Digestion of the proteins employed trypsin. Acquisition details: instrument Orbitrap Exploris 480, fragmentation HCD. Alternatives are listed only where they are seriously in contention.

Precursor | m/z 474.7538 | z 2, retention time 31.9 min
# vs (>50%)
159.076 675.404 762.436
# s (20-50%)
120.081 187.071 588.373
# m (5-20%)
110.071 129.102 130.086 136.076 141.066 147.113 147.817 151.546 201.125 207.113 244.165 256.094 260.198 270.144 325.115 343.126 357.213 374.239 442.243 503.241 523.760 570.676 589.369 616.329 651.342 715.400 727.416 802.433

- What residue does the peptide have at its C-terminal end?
  Lysine (K)

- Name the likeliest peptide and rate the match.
  1. DASSLTNLK [firm]

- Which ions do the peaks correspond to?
  129.102 y_1-H2O | 130.086 y_1-NH3 | 147.113 y_1 | 159.076 a_2 | 187.071 b_2 | 201.125 SL internal | 256.094 b_3-H2O | 260.198 y_2 | 343.126 b_4-H2O | 357.213 y_3-NH3 | 374.239 y_3 | 588.373 y_5 | 675.404 y_6 | 762.436 y_7